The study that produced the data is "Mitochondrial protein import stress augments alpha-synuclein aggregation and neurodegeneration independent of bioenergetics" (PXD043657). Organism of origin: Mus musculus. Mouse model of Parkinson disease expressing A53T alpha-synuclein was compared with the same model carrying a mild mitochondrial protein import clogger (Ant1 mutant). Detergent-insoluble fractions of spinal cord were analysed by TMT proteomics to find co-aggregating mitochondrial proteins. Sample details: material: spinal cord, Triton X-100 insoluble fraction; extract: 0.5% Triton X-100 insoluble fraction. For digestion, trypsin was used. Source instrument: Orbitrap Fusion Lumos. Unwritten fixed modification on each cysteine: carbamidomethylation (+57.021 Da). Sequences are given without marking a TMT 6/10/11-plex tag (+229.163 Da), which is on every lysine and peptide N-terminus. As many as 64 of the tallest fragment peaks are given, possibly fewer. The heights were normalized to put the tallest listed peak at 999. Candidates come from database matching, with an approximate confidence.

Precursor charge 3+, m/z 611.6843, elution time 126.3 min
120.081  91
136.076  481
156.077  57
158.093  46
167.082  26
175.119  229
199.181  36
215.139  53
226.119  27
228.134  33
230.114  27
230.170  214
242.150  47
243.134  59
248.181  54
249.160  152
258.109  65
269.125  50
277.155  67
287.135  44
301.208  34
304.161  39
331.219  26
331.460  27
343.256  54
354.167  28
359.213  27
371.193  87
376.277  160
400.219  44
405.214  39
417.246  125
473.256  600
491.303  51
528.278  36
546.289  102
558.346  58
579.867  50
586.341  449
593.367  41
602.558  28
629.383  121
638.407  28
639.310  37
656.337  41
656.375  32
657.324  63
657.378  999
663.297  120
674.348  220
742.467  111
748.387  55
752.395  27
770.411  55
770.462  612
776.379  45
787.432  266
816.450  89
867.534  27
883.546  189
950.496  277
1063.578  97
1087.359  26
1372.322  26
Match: AGDIALLYLQEIER (almost certain, 99%)
Mods: only the fixed ones
Elemental formula: C80[13C]4H138N19[15N]O25
Calculated mass: 1832.0247 Da
Error: +3.5 ppm
Bonds covered: 12 of 13
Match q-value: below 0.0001
From protein: Tetratricopeptide repeat protein 7B (Ttc7b, E9Q6P5)
Residues: 179-192
Neutral mass: 1832.031 Da
Residues the ladder does not order: G2-D3
Fragment assignments: 657.378 = b5, 770.462 = b6, 473.256 = b3, 136.076 = Imm-Y, 586.341 = b4, 950.496 = y7, 787.432 = y6, 175.119 = y1, 674.348 = y5, 230.170 = intact tag, 883.546 = b7, 249.160 = int. LY-CO, 417.246 = y3, 629.383 = a5, 742.467 = a6, 546.289 = y4, 1063.578 = y8, 371.193 = int. LQE, 277.155 = int. LY, 258.109 = int. QE, 657.324 = y5-NH3, 243.134 = int. EI, 558.346 = a4, 770.411 = y6-NH3, 215.139 = int. EI-CO, 242.150 = int. LQ, 158.093 = y1-NH3, 287.135 = y2-NH3, 400.219 = y3-NH3, 656.337 = y5-H2O, 405.214 = int. YLQ, 304.161 = y2, 528.278 = y4-H2O, 301.208 = b1, 230.114 = int. QE-CO